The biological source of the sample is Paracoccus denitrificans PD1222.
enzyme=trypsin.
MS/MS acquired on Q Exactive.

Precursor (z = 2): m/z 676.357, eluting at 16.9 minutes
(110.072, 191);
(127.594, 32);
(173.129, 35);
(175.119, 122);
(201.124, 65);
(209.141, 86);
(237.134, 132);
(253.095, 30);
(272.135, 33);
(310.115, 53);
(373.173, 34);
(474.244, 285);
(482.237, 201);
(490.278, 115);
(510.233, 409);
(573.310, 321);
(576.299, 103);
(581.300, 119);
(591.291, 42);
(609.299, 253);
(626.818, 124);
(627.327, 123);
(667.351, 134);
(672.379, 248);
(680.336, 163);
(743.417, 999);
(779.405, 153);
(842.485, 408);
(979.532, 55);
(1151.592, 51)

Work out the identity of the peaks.
110.07,Imm-H
173.13,a2
175.12,y1
201.12,b2
209.14,int HV-CO
237.13,int HV
253.10,int DH
272.14,y2-NH3
310.12,int GDH
373.17,b4
474.24,y4
482.24,a5
490.28,y9 2+
510.23,b5
573.31,y5
576.30,y11 2+
591.29,b6-H2O
609.30,b6
626.82,y12 2+
667.35,prec-H2O 2+
672.38,y6
680.34,b7
743.42,y7
779.41,b8
842.49,y8
1151.59,y11

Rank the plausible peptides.
VTGDHVAVVGQNR
ID confidence: 0.99
Other candidates: nothing close

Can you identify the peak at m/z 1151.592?
m/z: 1151.592 | Ion: y11 | Description: the last 11 residues (GDHVAVVGQNR), charge 1+